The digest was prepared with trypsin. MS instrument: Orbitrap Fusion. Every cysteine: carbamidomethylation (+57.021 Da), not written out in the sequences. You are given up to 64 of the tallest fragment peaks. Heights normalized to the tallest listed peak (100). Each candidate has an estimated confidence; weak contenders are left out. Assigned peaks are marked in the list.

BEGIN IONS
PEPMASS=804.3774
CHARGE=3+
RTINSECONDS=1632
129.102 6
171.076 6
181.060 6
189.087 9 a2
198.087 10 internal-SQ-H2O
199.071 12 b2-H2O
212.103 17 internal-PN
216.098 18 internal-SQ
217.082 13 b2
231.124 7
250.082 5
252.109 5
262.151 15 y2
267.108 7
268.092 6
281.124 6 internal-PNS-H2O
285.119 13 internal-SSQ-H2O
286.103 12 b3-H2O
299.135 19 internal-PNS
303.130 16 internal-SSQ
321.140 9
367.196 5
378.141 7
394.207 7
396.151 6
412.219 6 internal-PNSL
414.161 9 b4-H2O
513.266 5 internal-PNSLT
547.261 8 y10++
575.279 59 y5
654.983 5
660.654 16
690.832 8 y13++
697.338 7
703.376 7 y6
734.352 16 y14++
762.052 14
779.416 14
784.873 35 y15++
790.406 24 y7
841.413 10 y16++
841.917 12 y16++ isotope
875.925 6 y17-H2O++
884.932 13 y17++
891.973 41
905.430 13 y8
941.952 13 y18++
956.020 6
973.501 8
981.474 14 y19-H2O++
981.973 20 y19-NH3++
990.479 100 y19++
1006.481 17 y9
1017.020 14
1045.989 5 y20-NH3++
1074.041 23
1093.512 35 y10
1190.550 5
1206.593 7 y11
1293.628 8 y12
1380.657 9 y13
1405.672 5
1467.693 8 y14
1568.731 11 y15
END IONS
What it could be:
1) ESSQPNSLTSSSISTDSKPSESR (confidence 99%)
Modifications: none; Theoretical neutral mass: 2410.1096 Da; Precursor mass error: +0.3 ppm; Intensity explained: 73%; Bonds covered: 17 of 22; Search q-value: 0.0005